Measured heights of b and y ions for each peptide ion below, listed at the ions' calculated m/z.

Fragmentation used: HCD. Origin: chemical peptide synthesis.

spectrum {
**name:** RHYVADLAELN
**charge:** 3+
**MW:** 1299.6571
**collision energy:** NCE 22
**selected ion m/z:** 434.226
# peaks
mz 133.06 intens 100 <y1>
mz 229.12 intens 11 <b3++>
mz 246.14 intens 19 <y2>
mz 278.65 intens 1 <b4++>
mz 294.17 intens 2 <b2>
mz 314.17 intens 6 <b5++>
mz 371.69 intens 29 <b6++>
mz 428.23 intens 64 <b7++>
mz 457.23 intens 2 <b3>
mz 463.75 intens 69 <b8++>
mz 528.27 intens 84 <b9++>
mz 556.30 intens 4 <b4>
mz 584.81 intens 4 <b10++>
mz 627.34 intens 2 <b5>
mz 742.36 intens 13 <b6>
mz 855.45 intens 10 <b7>
mz 926.48 intens 11 <b8>
mz 1055.53 intens 23 <b9>
}

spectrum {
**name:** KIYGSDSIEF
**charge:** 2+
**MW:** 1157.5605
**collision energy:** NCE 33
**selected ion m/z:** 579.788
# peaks
mz 166.09 intens 100 <y1>
mz 242.19 intens 3 <b2>
mz 295.13 intens 8 <y2>
mz 376.18 intens 4 <b7++>
mz 405.25 intens 5 <b3>
mz 462.27 intens 2 <b4>
mz 549.30 intens 5 <b5>
mz 664.33 intens 13 <b6>
mz 751.36 intens 52 <b7>
mz 864.45 intens 39 <b8>
mz 993.49 intens 27 <b9>
}

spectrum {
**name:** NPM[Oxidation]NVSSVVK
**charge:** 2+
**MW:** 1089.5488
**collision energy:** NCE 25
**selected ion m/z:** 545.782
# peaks
mz 147.11 intens 8 <y1>
mz 212.10 intens 4 <b2>
mz 246.18 intens 5 <y2>
mz 359.14 intens 2 <b3>
mz 432.28 intens 3 <y4>
mz 440.23 intens 10 <y8++>
mz 473.18 intens 2 <b4>
mz 488.76 intens 100 <y9++>
mz 519.31 intens 14 <y5>
mz 572.25 intens 3 <b5>
mz 618.38 intens 4 <y6>
mz 732.43 intens 11 <y7>
mz 845.38 intens 1 <b8>
mz 879.46 intens 6 <y8>
mz 944.45 intens 1 <b9>
}

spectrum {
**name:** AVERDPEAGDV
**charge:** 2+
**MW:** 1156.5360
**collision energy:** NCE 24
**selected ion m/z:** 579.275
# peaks
mz 118.09 intens 32 <y1>
mz 171.11 intens 34 <b2>
mz 233.11 intens 46 <y2>
mz 290.13 intens 34 <y3>
mz 361.17 intens 21 <y4>
mz 399.19 intens 15 <b7++>
mz 434.71 intens 26 <b8++>
mz 456.26 intens 17 <b4>
mz 520.74 intens 100 <b10++>
mz 571.28 intens 40 <b5>
mz 587.27 intens 24 <y6>
mz 797.38 intens 78 <b7>
mz 868.42 intens 74 <b8>
mz 925.44 intens 52 <b9>
mz 987.44 intens 35 <y9>
mz 1040.46 intens 51 <b10>
}

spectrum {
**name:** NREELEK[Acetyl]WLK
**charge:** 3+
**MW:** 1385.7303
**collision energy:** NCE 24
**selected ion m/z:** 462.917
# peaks
mz 147.11 intens 23 <y1>
mz 260.20 intens 13 <y2>
mz 265.12 intens 9 <b4++>
mz 271.15 intens 5 <b2>
mz 308.69 intens 10 <y4++>
mz 321.66 intens 3 <b5++>
mz 373.22 intens 4 <y5++>
mz 386.19 intens 2 <b6++>
mz 400.19 intens 9 <b3>
mz 429.76 intens 6 <y6++>
mz 446.28 intens 26 <y3>
mz 471.24 intens 6 <b7++>
mz 529.24 intens 100 <b4>
mz 564.28 intens 4 <b8++>
mz 616.38 intens 64 <y4>
mz 620.82 intens 2 <b9++>
mz 636.85 intens 4 <y9++>
mz 642.32 intens 41 <b5>
mz 745.42 intens 60 <y5>
mz 771.36 intens 10 <b6>
mz 858.51 intens 7 <y6>
mz 941.47 intens 11 <b7>
mz 1127.55 intens 5 <b8>
}

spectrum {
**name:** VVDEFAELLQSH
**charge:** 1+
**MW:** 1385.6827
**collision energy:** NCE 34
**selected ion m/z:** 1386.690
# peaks
mz 156.08 intens 93 <y1>
mz 199.14 intens 17 <b2>
mz 243.11 intens 100 <y2>
mz 314.17 intens 71 <b3>
mz 371.17 intens 40 <y3>
mz 443.21 intens 54 <b4>
mz 484.25 intens 76 <y4>
mz 590.28 intens 43 <b5>
mz 597.34 intens 44 <y5>
mz 661.32 intens 45 <b6>
mz 726.38 intens 17 <y6>
mz 790.36 intens 72 <b7>
mz 797.42 intens 14 <y7>
mz 903.45 intens 35 <b8>
mz 944.48 intens 6 <y8>
mz 1016.53 intens 10 <b9>
mz 1073.53 intens 5 <y9>
mz 1188.55 intens 3 <y10>
}

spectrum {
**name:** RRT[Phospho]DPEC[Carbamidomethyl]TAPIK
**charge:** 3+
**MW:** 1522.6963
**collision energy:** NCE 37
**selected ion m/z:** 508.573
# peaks
mz 147.11 intens 54 <y1>
mz 157.11 intens 3 <b2++>
mz 247.62 intens 27 <b3++>
mz 260.20 intens 7 <y2>
mz 305.13 intens 100 <b4++>
mz 313.21 intens 8 <b2>
mz 353.66 intens 3 <b5++>
mz 357.25 intens 29 <y3>
mz 418.18 intens 16 <b6++>
mz 428.29 intens 8 <y4>
mz 458.23 intens 1 <y8++>
mz 498.19 intens 23 <b7++>
mz 548.72 intens 31 <b8++>
mz 584.23 intens 19 <b9++>
mz 609.25 intens 31 <b4>
mz 632.76 intens 2 <b10++>
mz 689.37 intens 9 <y6>
mz 818.41 intens 3 <y7>
mz 835.35 intens 3 <b6>
mz 915.46 intens 29 <y8>
mz 1030.49 intens 2 <y9>
mz 1167.46 intens 2 <b9>
}

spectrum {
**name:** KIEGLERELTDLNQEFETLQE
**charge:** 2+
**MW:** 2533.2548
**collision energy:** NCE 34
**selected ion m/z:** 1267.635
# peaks
mz 148.06 intens 4 <y1>
mz 242.19 intens 8 <b2>
mz 276.12 intens 100 <y2>
mz 371.23 intens 25 <b3>
mz 389.20 intens 29 <y3>
mz 428.25 intens 3 <b4>
mz 490.25 intens 17 <y4>
mz 541.33 intens 9 <b5>
mz 642.84 intens 13 <b11++>
mz 670.38 intens 11 <b6>
mz 699.39 intens 13 <b12++>
mz 756.41 intens 20 <b13++>
mz 766.36 intens 9 <y6>
mz 820.44 intens 37 <b14++>
mz 826.48 intens 12 <b7>
mz 884.96 intens 68 <b15++>
mz 895.40 intens 1 <y7>
mz 955.52 intens 14 <b8>
mz 958.49 intens 36 <b16++>
mz 1023.01 intens 41 <b17++>
mz 1068.60 intens 28 <b9>
mz 1073.54 intens 29 <b18++>
mz 1130.08 intens 20 <b19++>
mz 1169.65 intens 13 <b10>
mz 1194.11 intens 14 <b20++>
mz 1284.68 intens 42 <b11>
mz 1397.76 intens 5 <b12>
}

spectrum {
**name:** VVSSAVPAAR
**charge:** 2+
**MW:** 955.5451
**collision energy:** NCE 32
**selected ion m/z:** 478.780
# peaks
mz 175.12 intens 4 <y1>
mz 199.14 intens 17 <b2>
mz 286.18 intens 2 <b3>
mz 414.25 intens 27 <y4>
mz 444.25 intens 2 <b5>
mz 513.31 intens 10 <y5>
mz 584.35 intens 10 <y6>
mz 671.38 intens 14 <y7>
mz 758.42 intens 100 <y8>
mz 857.48 intens 5 <y9>
}

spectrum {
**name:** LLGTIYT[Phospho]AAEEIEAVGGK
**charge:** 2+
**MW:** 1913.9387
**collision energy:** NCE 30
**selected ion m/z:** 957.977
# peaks
mz 147.11 intens 22 <y1>
mz 204.13 intens 10 <y2>
mz 227.18 intens 35 <b2>
mz 261.16 intens 93 <y3>
mz 284.20 intens 15 <b3>
mz 360.22 intens 30 <y4>
mz 385.24 intens 64 <b4>
mz 431.26 intens 25 <y5>
mz 498.33 intens 18 <b5>
mz 560.30 intens 38 <y6>
mz 673.39 intens 22 <y7>
mz 802.43 intens 27 <y8>
mz 844.89 intens 7 <y16++>
mz 913.44 intens 7 <b8>
mz 931.47 intens 66 <y9>
mz 984.48 intens 11 <b9>
mz 1002.51 intens 100 <y10>
mz 1073.55 intens 55 <y11>
mz 1254.56 intens 26 <y12>
mz 1417.62 intens 38 <y13>
mz 1530.71 intens 8 <y14>
}

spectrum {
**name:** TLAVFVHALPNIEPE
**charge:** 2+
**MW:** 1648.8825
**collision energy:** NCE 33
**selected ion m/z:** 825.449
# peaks
mz 148.06 intens 6 <y1>
mz 215.14 intens 5 <b2>
mz 245.11 intens 100 <y2>
mz 286.18 intens 5 <b3>
mz 374.16 intens 1 <y3>
mz 385.24 intens 2 <b4>
mz 532.31 intens 3 <b5>
mz 631.38 intens 2 <b6>
mz 698.34 intens 2 <y6>
mz 768.44 intens 6 <b7>
mz 839.48 intens 16 <b8>
mz 952.56 intens 21 <b9>
mz 1163.66 intens 5 <b11>
mz 1276.74 intens 3 <b12>
mz 1405.78 intens 9 <b13>
}